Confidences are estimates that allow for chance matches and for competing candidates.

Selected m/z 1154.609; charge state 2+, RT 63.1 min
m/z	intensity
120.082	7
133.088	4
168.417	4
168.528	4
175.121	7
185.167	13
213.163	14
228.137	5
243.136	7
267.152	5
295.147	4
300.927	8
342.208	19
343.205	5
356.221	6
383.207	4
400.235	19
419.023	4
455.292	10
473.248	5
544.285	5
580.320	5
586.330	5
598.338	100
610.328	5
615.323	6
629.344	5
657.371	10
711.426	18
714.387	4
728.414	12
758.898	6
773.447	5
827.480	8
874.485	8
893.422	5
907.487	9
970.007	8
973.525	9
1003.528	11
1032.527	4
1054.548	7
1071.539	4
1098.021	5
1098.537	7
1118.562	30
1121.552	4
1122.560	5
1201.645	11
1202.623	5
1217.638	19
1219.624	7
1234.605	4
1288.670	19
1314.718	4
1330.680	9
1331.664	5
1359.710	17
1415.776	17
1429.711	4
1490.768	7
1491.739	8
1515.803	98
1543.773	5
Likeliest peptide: FFEQNNITLDIAEGDLEVIK
Reliability: fairly confident, 90%
Modified residues: none
Chemical formula: C104H162N24O35
Calculated monoisotopic mass: 2307.1634 Da
Bonds covered: 6 of 19
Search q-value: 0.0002
Protein: Glycoside hydrolase family 1 protein (RAK27_07755, A0AAW9JTG2)
Position in protein: 282-301
Species: Carnobacterium maltaromaticum
Neutral mass: 2307.203 Da
Residues the ladder does not order: E3-I7, D10-I11, A12-E13, G14-K20
Matched peaks: 1415.776 y13, 1201.645 y11, 973.525 y9, 120.082 imm. F, 773.447 y7, 893.422 b7, 267.152 a2, 295.147 b2, 1314.718 y12

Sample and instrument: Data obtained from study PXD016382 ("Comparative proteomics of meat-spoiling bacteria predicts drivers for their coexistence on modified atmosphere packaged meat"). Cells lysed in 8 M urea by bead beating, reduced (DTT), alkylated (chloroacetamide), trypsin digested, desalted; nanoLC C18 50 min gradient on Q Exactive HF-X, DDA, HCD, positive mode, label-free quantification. Conditions of this sample: material: bacterial cells; medium: meat simulation medium; time: exponential growth phase. The sample was digested using trypsin. Measured on Q Exactive HF-X (HCD).